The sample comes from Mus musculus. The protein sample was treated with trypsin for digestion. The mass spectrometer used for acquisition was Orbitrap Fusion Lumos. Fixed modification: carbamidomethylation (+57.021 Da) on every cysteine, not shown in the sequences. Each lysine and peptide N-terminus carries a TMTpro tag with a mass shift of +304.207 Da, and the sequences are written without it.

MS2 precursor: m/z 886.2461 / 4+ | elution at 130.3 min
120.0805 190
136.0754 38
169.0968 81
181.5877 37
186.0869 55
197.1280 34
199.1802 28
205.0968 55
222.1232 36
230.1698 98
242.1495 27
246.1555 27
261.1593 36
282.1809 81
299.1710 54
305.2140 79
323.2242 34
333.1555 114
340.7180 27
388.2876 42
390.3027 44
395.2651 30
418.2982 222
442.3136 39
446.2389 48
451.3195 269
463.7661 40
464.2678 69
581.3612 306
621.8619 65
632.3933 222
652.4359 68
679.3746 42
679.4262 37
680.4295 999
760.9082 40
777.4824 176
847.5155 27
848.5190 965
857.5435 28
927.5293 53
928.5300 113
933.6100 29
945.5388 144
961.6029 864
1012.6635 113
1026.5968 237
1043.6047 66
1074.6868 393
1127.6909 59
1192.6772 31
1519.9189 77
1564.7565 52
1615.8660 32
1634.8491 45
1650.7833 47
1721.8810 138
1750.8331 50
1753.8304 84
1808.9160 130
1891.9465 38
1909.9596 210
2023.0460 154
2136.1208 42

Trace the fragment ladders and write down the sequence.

The 4+ precursor at m/z 886.2461 corresponds to a neutral mass of 3540.955 Da.

Stepping through the y ions from the C-terminus, beginning from water plus a proton (19.018):
y1 451.3195: +432.3017 = K(+304.21)
y3 1012.6635: +561.3440 = a gap (could be E + K(+304.21), in either order)
y4 1127.6909: +115.0274 = D
y 1634.8491: +507.1582 = an unread stretch
y 1721.8810: +87.0319 = S
y 1808.9160: +87.0350 = S
y 1909.9596: +101.0436 = T
y 2023.0460: +113.0864 = L/I
y 2136.1208: +113.0748 = L/I
Whole peptide (MH+) minus the last y ion: 1405.84 = an unread stretch

b series from the N-terminal end, starting value H+ (1.007):
b1 418.2982: +417.2909 = L/I with the terminal +304.21
b2 581.3612: +163.0630 = Y
b3 680.4295: +99.0683 = V
b4 777.4824: +97.0529 = P
b5 848.5190: +71.0366 = A
b6 961.6029: +113.0839 = L/I
b7 1074.6868: +113.0839 = L/I
b 1519.9189: +445.2321 = an unread stretch

From b 1074.6868, y 2136.1208 and the neutral mass: 332.16 = an unread stretch

From these steps alone: LYVPALL{332.16}LLTSS{507.1582}D{561.3440}K. Each L may be isoleucine.

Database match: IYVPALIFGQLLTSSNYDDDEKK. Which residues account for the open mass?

- FGQ: calculated 332.148, observed 332.16
- NYDD: calculated 507.160, observed 507.1582
- EK(tmtpro): calculated 561.345, observed 561.3440
The peptide's calculated mass is 3540.954 Da.

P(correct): 0.99
Peak assignments:
120.08 immonium F
136.08 immonium Y
169.10 internal PA
186.09 internal GQ
197.13 internal VP
205.10 internal FG
242.15 internal QL
261.16 internal IF
282.18 internal PAL
299.17 internal GQL
305.21 cleaved tag
333.16 internal FGQ
390.30 a1
395.27 internal PALI
418.30 b1
442.31 y2²⁺
446.24 internal IFGQ
451.32 y1
581.36 b2
621.86 y5²⁺
652.44 a3
679.37 y6²⁺
680.43 b3
760.91 y7²⁺
777.48 b4
848.52 b5
933.61 a6
961.60 b6
1012.66 y3
1074.69 b7
1127.69 y4
1519.92 b11
1634.85 y8
1721.88 y9
1808.92 y10
1891.95 y11-H2O
1909.96 y11
2023.05 y12
2136.12 y13